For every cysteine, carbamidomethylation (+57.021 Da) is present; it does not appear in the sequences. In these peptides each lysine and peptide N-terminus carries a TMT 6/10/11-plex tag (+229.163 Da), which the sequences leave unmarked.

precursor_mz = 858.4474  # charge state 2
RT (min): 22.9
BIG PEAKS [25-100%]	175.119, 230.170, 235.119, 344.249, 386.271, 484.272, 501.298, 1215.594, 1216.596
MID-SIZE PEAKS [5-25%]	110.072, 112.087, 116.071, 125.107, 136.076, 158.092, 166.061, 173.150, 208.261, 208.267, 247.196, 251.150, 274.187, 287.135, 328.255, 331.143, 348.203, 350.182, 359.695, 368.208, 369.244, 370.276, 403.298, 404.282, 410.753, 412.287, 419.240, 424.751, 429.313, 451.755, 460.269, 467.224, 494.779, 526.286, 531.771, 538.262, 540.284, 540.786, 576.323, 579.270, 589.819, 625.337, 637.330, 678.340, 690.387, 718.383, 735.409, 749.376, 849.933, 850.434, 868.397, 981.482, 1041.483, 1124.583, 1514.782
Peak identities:
mz,ion
110.07,imm(H)
112.09,imm(R-NH3)
136.08,imm(Y)
158.09,y1-NH3
175.12,y1
230.17,tag ion
235.12,int(PH)
251.15,int(HL)
287.14,y2-NH3
331.14,int(ACV)
348.20,int(PHL)
386.27,b1
419.24,int(PHLA)
451.76,b6-NH3^2+
460.27,b6^2+
467.22,y3
484.27,b2-NH3
501.30,b2
531.77,b7-NH3^2+
538.26,y4
540.28,b7^2+
540.79,b7^2+ isotope
579.27,int(PHLAC)
589.82,b8^2+
625.34,b9^2+
637.33,y5
678.34,int(PHLACV)
718.38,b4-NH3
735.41,b4
849.93,precursor-NH3^2+
868.40,y7
981.48,y8
1215.59,y10
1216.60,y10 isotope
Candidate: RDPHLACVAYER - high, 99%
Cleavages seen: 9 of 11
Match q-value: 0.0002
Precursor neutral mass: 1714.880 Da
Residues the ladder does not order: P3-H4, Y10-E11

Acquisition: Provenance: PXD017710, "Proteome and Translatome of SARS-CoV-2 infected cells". Sample from Homo sapiens. Protein digestion was performed with trypsin. Instrument used: Q Exactive HF. Fragmentation used: HCD.